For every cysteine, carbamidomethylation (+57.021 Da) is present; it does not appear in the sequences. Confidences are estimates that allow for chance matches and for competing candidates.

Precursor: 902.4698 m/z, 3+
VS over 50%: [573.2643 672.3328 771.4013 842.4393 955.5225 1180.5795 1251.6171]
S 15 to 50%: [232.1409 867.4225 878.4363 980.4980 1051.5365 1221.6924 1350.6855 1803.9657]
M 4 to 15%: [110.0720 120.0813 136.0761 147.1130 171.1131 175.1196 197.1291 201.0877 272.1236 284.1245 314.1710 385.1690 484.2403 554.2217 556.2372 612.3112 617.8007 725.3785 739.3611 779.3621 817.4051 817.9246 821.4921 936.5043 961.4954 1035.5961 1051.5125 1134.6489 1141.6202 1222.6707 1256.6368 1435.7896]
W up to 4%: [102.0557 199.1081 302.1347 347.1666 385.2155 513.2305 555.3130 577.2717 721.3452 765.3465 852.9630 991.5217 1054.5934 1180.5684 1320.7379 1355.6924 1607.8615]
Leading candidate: VNAHMSVQLAEAVVDSVLAVVPEDGR
Estimated confidence: near certain
Alternatives: none in contention
Precursor mass error: +0.8 ppm
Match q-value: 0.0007
Species: Trypanosoma brucei
Stretches of unproven order: V1-V7, P22-E23
Peak assignments: 175.1196 is y1, 232.1409 is y2, 347.1666 is y3, 573.2643 is y5, 672.3328 is y6, 771.4013 is y7, 842.4393 is y8, 955.5225 is y9, 1054.5934 is y10, 1141.6202 is y11, 1256.6368 is y12, 739.3611 is b7, 867.4225 is b8, 980.4980 is b9, 1051.5365 is b10, 1180.5795 is b11, 1251.6171 is b12, 1350.6855 is b13, 725.3785 is b14^2, 556.2372 is y5-17, 721.3452 is b7-18, 617.8007 is b12-17^2, 817.4051 is b16-18^2, 171.1131 is internal AV, 197.1291 is internal VP, 201.0877 is internal AE, 272.1236 is internal AEA, 284.1245 is internal VDS-18, 302.1347 is internal VDS, 314.1710 is internal LAE, 102.0557 is imm(E), 110.0720 is imm(H)

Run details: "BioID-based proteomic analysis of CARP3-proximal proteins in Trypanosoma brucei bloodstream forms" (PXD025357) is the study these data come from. Taxon: Trypanosoma brucei. Digestion: trypsin. Instrument = Q Exactive. Peaks come from MaxQuant's processed lists, in which most multiply charged fragments are given as 1+.